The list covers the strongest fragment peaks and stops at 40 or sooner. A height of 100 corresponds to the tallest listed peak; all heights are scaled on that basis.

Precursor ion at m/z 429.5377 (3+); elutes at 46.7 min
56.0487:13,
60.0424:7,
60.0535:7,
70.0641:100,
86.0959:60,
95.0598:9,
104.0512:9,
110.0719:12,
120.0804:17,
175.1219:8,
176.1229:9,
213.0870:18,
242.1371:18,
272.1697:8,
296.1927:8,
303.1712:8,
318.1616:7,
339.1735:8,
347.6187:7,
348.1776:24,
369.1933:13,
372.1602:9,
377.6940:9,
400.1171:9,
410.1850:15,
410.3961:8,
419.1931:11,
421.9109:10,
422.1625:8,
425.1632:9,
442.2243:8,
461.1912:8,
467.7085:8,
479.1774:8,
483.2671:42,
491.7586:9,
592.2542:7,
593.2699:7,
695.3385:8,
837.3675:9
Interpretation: FDESLPDPNPR (prob. 0.98)
Monoisotopic mass: 1285.5939 Da | Precursor mass error: -2.0 ppm | Bond coverage: 5 of 10 | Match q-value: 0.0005 | Protein match: Respiratory nitrate reductase subunit alpha (narG, I3R9M9) | Taxon: Haloferax mediterranei | Neutral mass: 1285.591 Da
Identified fragments:
m/z 175.1219: y1 +R
m/z 272.1697: y2 +P
m/z 483.2671: y4 +PN
m/z 242.1371: y4 2+
m/z 695.3385: y6 +PD
m/z 348.1776: y6 2+
m/z 479.1774: b4
m/z 592.2542: b5 +L
m/z 369.1933: y3-NH3
m/z 339.1735: y6-H2O 2+
m/z 213.0870: internal PD
m/z 70.0641: imm P
m/z 86.0959: imm L/I
m/z 120.0804: imm F

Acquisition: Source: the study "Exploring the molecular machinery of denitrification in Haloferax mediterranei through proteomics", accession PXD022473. organism=Haloferax mediterranei ATCC 33500. Conditions of this sample: strain: R-4 (ATCC 33500); material: membrane fraction (detergent micelles); genotype: wild type; treatment: anaerobic with 50 mM nitrate (denitrifying); time: 6 days anaerobic incubation; medium: 20% salt water with 0.5% yeast extract; extract: Triton X-100 solubilised membrane proteins; method: reversed-phase peptide LC, positive ESI QTOF, Auto MS/MS. The protease here was trypsin. Peptides were fragmented with CID.